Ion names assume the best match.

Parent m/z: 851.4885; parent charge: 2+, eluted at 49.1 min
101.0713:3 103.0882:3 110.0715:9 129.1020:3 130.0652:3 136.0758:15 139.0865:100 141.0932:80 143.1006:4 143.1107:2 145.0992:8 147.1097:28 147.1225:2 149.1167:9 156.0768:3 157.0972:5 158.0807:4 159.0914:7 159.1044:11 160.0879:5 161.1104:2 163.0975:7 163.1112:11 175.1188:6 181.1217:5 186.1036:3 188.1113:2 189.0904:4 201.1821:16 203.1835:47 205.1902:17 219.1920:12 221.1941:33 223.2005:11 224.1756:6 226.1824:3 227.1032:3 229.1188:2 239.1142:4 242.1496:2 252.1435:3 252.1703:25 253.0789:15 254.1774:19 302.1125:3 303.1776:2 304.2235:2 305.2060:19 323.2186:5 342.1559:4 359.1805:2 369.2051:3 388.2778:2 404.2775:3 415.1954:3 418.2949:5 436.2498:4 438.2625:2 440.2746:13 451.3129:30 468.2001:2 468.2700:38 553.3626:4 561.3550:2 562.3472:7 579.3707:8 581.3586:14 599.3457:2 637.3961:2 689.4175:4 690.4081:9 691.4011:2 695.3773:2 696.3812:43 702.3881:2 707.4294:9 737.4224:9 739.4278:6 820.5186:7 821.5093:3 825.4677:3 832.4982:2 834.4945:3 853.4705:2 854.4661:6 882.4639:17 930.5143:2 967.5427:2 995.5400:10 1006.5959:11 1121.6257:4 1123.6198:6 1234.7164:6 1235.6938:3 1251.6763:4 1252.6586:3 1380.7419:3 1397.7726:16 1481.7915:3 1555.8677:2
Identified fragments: 101.0713 is immonium Q, 136.0758 is immonium Y, 159.0914 is immonium W, 415.1954 is int LDW, 440.2746 is a1, 451.3129 is y1, 468.2700 is b1, 553.3626 is a2, 562.3472 is y2-NH3, 579.3707 is y2, 581.3586 is b2, 690.4081 is y3-NH3, 696.3812 is b3, 707.4294 is y3, 820.5186 is y4, 854.4661 is a4, 882.4639 is b4, 995.5400 is b5, 1006.5959 is y5, 1121.6257 is y6, 1123.6198 is b6, 1234.7164 is y7, 1251.6763 is b7
Proposed peptide: [+304.2054]-YLDWIQQK[+304.2054] (99%)
Mods: an iTRAQ 8-plex tag on the N-terminus and an iTRAQ 8-plex tag on K8
Cleavages seen: 7 of 7
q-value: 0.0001
Observed mass: 1700.962 Da
Residues the ladder does not order: none

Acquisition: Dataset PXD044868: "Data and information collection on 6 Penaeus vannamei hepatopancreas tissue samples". The analysed material came from Penaeus vannamei. Recorded for this sample: material: hepatopancreas; treatment: white spot syndrome virus infection; time: 12 h post infection. Enzyme: trypsin. Analysis was carried out on Q Exactive HF.